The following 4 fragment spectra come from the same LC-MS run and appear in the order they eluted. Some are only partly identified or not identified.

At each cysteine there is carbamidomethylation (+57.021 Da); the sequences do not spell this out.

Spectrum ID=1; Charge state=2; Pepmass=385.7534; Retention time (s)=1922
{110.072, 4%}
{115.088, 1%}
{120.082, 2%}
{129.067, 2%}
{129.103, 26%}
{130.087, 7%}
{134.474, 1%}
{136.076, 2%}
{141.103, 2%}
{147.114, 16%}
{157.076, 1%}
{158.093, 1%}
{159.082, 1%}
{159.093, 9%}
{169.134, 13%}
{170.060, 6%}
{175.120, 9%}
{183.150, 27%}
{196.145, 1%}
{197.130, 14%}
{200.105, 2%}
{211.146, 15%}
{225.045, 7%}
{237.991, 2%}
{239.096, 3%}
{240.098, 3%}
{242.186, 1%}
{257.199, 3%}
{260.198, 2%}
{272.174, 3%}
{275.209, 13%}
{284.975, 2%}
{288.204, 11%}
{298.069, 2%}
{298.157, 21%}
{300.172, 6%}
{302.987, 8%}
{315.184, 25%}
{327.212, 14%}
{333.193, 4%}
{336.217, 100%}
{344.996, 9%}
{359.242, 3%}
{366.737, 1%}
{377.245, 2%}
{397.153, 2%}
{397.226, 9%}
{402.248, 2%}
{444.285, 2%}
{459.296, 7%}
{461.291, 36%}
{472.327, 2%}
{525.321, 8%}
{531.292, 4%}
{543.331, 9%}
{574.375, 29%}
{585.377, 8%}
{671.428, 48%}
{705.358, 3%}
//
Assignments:
147.11: y1 +K
275.21: y2 +K
461.29: y3 +W
574.38: y4 +I
671.43: y5 +P
336.22: y5^2+
197.13: b2 +VP
129.10: y1-H2O
130.09: y1-NH3
257.20: y2-H2O
169.13: a2
183.15: PI-CO internal
211.15: PI internal
300.17: IW internal
315.18: WK internal
397.23: PIW internal
525.32: PIWK internal
159.09: W immonium
Matches:
* VPIWKK - 99%
Matched intensity: 70%; Bonds covered: 5 of 5; Source protein: Molybdopterin synthase catalytic subunit (MOCS2, O96007); Precursor neutral mass: 769.492 Da

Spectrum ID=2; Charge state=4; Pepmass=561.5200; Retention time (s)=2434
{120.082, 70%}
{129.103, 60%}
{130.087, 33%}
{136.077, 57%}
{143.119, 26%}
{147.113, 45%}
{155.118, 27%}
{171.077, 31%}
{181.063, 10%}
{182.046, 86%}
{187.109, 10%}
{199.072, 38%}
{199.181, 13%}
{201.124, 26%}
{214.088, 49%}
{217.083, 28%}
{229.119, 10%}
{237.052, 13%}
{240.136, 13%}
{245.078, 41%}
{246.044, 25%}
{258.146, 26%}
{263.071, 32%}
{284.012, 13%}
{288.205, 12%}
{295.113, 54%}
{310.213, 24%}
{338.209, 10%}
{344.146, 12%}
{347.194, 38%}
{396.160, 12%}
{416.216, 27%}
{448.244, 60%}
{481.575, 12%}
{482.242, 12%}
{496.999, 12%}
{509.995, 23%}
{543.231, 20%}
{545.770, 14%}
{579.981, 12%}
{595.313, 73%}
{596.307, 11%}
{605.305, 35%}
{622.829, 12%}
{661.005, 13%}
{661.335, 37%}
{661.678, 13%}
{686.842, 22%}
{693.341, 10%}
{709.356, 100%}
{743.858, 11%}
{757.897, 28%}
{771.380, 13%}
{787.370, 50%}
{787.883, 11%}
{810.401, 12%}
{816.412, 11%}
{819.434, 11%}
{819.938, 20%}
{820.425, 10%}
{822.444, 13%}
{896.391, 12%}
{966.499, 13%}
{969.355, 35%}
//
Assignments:
147.11: y1 +K
347.19: y3 +AE
448.24: y4 +T
595.31: y5 +F
709.36: y6 +N
822.44: y7 +I
819.43: y14^2+
661.01: y17^3+ +DEV
263.07: b2 +DM[Oxidation]
129.10: y1-H2O
130.09: y1-NH3
258.15: y2-H2O
199.07: b2-CH4SO
344.15: DEV internal
120.08: F immonium
819.94: y14^2+ iso1
Matches:
* DM[Oxidation]DEVEEKSKDVINFTAEK - 90%
Matched intensity: 38%; Bonds covered: 8 of 18; Source protein: Molybdopterin synthase catalytic subunit (MOCS2, O96007); Precursor neutral mass: 2242.051 Da

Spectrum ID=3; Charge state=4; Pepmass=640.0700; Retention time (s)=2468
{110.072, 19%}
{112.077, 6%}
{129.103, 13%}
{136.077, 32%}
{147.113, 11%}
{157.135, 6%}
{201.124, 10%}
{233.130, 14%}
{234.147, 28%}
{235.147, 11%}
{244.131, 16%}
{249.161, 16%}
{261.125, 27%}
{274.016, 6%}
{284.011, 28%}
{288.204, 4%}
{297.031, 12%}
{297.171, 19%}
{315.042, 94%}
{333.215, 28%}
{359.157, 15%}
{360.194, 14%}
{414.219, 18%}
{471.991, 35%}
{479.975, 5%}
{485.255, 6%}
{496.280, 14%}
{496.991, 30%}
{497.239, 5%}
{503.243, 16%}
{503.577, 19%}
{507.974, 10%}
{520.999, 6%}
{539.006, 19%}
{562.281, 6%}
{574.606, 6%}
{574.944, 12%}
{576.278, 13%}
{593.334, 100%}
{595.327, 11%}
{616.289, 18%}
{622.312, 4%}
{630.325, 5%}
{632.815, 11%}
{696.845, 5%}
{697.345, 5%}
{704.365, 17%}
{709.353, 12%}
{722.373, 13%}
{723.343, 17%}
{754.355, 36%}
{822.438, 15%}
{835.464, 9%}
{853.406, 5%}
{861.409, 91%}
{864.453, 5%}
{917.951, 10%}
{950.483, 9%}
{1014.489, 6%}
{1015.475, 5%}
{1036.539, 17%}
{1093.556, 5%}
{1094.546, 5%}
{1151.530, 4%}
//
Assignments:
147.11: y1 +K
234.15: y2 +S
333.22: y3 +V
496.28: y4 +Y
593.33: y5 +P
297.17: y5^2+
722.37: y6 +E
835.46: y7 +I
950.48: y8 +D
414.22: b3 +LYH
485.26: b4 +A
622.31: b5 +H
723.34: b6 +T
1014.49: b8 +YQ
1151.53: b9 +H
576.28: b9^2+
632.82: b10^2+ +L
696.85: b11^2+ +Q
754.36: b12^2+ +D
503.24: b12^3+
861.41: b14^2+ +VD
574.61: b14^3+
917.95: b15^2+ +I
129.10: y1-H2O
704.37: y6-H2O
249.16: a2
233.13: PY-CO internal
261.13: PY internal
360.19: PYV internal
110.07: H immonium
136.08: Y immonium
503.58: b12^3+ iso1
574.94: b14^3+ iso1
697.35: b11^2+ iso1
Matches:
* LYHAHTYQHLQDVDIEPYVSK isolated at M+1 - 50%
* LYHAHTYQHLQ[Deamidated]DVDIEPYVSK - 40%
Source protein: C-Jun-amino-terminal kinase-interacting protein 4 (SPAG9, O60271); Precursor neutral mass: 2556.251 Da (M+1 peak)

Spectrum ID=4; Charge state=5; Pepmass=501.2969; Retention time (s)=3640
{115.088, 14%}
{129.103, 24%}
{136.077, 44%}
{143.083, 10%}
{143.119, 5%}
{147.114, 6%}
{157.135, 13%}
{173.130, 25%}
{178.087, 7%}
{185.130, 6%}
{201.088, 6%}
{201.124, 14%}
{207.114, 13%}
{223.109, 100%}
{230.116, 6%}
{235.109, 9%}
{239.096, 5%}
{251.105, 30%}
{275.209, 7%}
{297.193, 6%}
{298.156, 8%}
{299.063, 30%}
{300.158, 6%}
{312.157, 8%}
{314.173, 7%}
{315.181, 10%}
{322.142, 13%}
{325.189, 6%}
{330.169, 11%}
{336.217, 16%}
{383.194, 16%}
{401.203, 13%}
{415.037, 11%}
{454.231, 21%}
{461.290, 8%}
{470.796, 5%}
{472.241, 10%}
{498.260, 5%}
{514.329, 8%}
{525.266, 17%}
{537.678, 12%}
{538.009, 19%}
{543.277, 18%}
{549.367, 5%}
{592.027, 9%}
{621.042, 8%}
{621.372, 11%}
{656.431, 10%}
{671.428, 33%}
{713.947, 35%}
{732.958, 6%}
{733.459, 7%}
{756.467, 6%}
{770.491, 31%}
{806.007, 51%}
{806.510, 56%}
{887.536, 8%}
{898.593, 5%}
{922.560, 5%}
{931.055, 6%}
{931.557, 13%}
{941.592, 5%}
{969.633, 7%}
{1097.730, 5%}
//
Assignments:
147.11: y1 +K
275.21: y2 +K
461.29: y3 +W
671.43: y5 +PI
336.22: y5^2+
770.49: y6 +V
898.59: y7 +K
969.63: y8 +A
1097.73: y9 +K
549.37: y9^2+
656.43: y11^2+ +TL
713.95: y12^2+ +D
806.01: y14^2+ +AI
537.68: y14^3+
887.54: y15^2+ +Y
592.03: y15^3+
931.06: y16^2+ +S
621.04: y16^3+
143.08: b2 +AA
230.12: b3 +S
472.24: b5 +LE
543.28: b6 +A
129.10: y1-H2O
325.19: b4-H2O
454.23: b5-H2O
525.27: b6-H2O
115.09: a2
157.14: AI-CO internal
173.13: SL-CO internal
185.13: AI internal
201.09: EA internal
201.12: SL internal
207.11: YA-CO internal
223.11: SY-CO internal
235.11: YA internal
251.11: SY internal
300.16: EAV internal
312.16: SLE-H2O internal
314.17: LEA internal
315.18: WK internal
322.14: SYA internal
330.17: SLE internal
401.20: ASLE internal
136.08: Y immonium
538.01: y14^3+ iso1
621.37: y16^3+ iso1
806.51: y14^2+ iso1
Matches:
* AASLEAVSYAIDTLKAKVPIWKK - 99%
Matched intensity: 84%; Bonds covered: 17 of 22; Source protein: Molybdopterin synthase catalytic subunit (MOCS2, O96007); Precursor neutral mass: 2501.448 Da

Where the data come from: organism=Homo sapiens. Protein cleavage by trypsin. How were the ions fragmented? By HCD.